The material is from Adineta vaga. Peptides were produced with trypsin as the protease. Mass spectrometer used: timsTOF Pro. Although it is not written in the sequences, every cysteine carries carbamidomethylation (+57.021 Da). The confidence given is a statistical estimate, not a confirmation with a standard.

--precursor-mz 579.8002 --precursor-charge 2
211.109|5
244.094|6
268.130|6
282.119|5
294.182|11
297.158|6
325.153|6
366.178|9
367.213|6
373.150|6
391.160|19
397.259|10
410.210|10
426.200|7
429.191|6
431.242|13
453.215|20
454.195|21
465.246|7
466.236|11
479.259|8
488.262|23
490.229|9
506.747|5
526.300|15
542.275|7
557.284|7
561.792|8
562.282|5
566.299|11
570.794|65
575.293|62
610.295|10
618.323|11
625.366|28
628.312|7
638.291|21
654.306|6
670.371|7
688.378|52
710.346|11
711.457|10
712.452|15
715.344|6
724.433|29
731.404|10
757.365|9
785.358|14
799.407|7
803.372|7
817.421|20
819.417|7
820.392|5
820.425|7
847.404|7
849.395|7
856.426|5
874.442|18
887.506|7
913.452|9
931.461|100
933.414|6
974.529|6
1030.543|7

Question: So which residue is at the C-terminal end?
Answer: Lysine, written K.

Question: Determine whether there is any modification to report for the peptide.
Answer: No, nothing to report.

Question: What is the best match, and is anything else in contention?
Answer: QVGGELSGHFK 99%

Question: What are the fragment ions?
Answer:
b2-NH3	211.109
int GGE	244.094
b3-NH3	268.130
int SGH	282.119
y2	294.182
b4-NH3	325.153
int SGHF	429.191
y3	431.242
b5-NH3	454.195
y9++	466.236
y4	488.262
b10++	506.747
y5-H2O	557.284
b6-H2O	566.299
parent-H2O++	570.794
y5	575.293
b7-NH3	654.306
y6-H2O	670.371
y6	688.378
b8-H2O	710.346
y7-H2O	799.407
y7	817.421
b9-H2O	847.404
y8-H2O	856.426
y8	874.442
y9-H2O	913.452
y9	931.461

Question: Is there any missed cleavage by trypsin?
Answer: No missed cleavages.

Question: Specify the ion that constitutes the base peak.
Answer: Assignment for m/z 931.461: y9, i.e. the last 9 residues (GGELSGHFK), charge 1+.

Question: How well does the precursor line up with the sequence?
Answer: Calculated m/z: 579.7987; error: +2.5 ppm.